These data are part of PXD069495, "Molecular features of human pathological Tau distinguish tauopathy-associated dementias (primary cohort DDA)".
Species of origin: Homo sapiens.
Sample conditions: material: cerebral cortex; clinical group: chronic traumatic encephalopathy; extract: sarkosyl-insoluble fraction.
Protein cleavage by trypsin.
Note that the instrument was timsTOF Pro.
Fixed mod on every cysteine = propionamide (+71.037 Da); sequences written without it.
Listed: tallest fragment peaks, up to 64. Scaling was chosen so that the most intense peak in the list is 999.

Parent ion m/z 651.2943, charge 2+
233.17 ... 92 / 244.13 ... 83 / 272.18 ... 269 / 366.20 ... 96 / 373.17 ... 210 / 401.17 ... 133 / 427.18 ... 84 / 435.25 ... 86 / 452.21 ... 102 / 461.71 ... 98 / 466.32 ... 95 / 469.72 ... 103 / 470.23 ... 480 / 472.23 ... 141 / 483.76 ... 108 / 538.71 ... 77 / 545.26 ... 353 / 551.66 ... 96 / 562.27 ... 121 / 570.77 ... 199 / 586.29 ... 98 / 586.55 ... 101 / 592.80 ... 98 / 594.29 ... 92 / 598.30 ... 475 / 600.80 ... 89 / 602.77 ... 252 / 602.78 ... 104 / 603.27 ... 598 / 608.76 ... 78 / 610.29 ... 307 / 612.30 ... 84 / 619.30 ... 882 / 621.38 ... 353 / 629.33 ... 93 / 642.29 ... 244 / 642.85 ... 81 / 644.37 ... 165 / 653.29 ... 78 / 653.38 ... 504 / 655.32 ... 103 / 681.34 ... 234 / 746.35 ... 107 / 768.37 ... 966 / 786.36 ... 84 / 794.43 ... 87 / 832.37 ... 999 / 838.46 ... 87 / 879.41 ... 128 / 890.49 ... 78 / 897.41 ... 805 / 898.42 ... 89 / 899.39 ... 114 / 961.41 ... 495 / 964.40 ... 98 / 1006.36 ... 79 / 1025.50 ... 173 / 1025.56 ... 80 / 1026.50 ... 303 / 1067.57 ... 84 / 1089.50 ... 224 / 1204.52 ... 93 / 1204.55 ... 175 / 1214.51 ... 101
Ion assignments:
* 272.18 = y2
* 598.30 = y4
* 373.17 = y5²⁺
* 832.37 = y6
* 961.41 = y7
* 1089.50 = y8
* 545.26 = y8²⁺
* 1204.52 = y9
* 602.77 = y9²⁺
* 470.23 = b4
* 681.34 = y5-CH4SO
* 768.37 = y6-CH4SO
* 1025.50 = y8-CH4SO
* 570.77 = y9-CH4SO²⁺
* 452.21 = b4-H2O
* 619.30 = precursor-CH4SO²⁺
* 642.29 = precursor-H2O²⁺
Call: PDKESM(ox)YYPR
Certainty: confident
Modified residues: oxidation on M6
Chemical formula: C57H84N14O19S
Calculated mass: 1300.5758 Da
Error: -1.3 ppm
Matched intensity: 49%
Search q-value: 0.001
Protein match: Ganglioside-induced differentiation-associated protein 1 (GDAP1, Q8TB36)
Species: Homo sapiens
Observed mass: 1300.574 Da
Order not fixed by the main ion series: P9-R10